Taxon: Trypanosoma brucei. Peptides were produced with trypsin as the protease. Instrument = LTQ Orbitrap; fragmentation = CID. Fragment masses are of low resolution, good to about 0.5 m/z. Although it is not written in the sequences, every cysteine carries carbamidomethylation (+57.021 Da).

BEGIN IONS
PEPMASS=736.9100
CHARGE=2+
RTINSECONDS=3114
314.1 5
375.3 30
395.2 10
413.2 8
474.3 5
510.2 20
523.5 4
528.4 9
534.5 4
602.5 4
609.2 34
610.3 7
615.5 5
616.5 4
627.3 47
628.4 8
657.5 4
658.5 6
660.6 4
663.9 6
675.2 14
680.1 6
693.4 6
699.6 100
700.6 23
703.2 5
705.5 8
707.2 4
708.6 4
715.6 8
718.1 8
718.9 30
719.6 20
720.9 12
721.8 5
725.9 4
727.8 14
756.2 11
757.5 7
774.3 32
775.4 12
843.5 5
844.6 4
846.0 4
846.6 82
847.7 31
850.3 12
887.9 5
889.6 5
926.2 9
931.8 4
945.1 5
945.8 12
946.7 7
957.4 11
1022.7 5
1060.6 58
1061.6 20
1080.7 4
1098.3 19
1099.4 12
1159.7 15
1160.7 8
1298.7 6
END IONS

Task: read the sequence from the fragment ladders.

With a charge of 2+, the precursor at m/z 736.9100 amounts to 1471.805 Da as a neutral molecule.

From the C-terminus, the y series, with water plus one proton (19.018) as its origin:
y? 375.3: +356.3 = a gap, left open
y? 474.3: +99.0 = V
y? 602.5: +128.2 = K/Q
y? 699.6: +97.1 = P
y? 846.6: +147.0 = F
y? 945.8: +99.2 = V
y? 1060.6: +114.8 = D
y? 1159.7: +99.1 = V
MH+ minus the last y ion: 313.1 = a gap, left open

The b ladder begins at 1.007 (a proton) and is read from the N-terminus:
b? 314.1: +313.1 = a gap, left open
b? 413.2: +99.1 = V
b? 528.4: +115.2 = D
b? 627.3: +98.9 = V
b? 774.3: +147.0 = F
b? 1298.7: +524.4 = a gap, left open
Final b -> MH+ less water: 156.1 = R

From b 1298.7, y 375.3 and the neutral mass: 200.2 = a gap (could be A + E, or L/I + S, or T + V, in either order)

These steps get as far as <313.1>VDVFP(K/Q)V<200.2>R, leaving the gaps open.

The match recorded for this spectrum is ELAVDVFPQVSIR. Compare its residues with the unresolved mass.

- ELA: calculated 313.164, observed 313.1
- SI: calculated 200.116, observed 200.2
The peptide's calculated mass is 1471.803 Da.

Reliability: almost certain, 99%
Peak annotations: 314.1 b3, 375.3 y3, 395.2 b4-18, 413.2 b4, 474.3 y4, 510.2 b5-18, 528.4 b5, 602.5 y5, 627.3 b6, 628.4 b6+i, 699.6 y6, 700.6 y6+i, 727.8 precursor-18(2+), 774.3 b7, 775.4 b7+i, 843.5 a8, 846.6 y7, 847.7 y7+i, 945.8 y8, 946.7 y8+i, 1060.6 y9, 1061.6 y9+i, 1080.7 b10-18, 1159.7 y10, 1160.7 y10+i, 1298.7 b12